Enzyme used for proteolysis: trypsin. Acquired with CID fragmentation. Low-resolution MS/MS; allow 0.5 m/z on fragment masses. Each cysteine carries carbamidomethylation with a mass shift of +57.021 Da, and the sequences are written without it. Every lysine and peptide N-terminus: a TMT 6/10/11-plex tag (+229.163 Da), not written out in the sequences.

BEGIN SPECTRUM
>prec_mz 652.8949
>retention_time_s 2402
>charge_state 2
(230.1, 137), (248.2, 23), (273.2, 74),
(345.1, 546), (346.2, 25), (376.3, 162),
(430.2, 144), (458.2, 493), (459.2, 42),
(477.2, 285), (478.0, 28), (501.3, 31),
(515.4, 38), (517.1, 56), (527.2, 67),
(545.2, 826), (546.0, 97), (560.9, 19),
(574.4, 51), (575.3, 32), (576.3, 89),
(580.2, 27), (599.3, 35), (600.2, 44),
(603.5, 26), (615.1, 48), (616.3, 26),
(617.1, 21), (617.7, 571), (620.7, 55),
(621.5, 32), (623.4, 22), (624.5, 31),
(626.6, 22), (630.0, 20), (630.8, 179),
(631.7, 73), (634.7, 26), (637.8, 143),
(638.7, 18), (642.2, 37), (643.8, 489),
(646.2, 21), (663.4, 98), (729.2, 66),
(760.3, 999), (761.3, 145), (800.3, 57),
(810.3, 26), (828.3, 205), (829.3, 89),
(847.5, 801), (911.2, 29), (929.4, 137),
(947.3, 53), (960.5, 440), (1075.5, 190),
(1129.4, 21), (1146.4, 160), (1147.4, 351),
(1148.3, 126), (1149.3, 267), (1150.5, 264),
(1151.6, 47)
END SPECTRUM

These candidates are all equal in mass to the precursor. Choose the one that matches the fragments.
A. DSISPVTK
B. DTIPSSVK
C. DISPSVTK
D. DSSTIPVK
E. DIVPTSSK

C, peptide DISPSVTK.

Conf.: 0.99
Matched peaks:
| m/z | ion |
|---|---|
| 760.3 | y5+ |
| 545.2 | b3+ |
| 847.5 | y6+ |
| 345.1 | b1+ |
| 458.2 | b2+ |
| 643.8 | parent-H2O++ |
| 960.5 | y7+ |
| 477.2 | y2+ |
| 828.3 | b6+ |
| 376.3 | y1+ |
| 761.3 | y5+ isotope |
| 430.2 | a2+ |
| 929.4 | b7+ |
| 663.4 | y4+ |
| 546.0 | b3+ isotope |
| 829.3 | b6+ isotope |
| 576.3 | y3+ |
| 527.2 | b3-H2O+ |
| 729.2 | b5+ |
| 517.1 | a3+ |
| 642.2 | b4+ |
| 810.3 | b6-H2O+ |
| 646.2 | y4-NH3+ |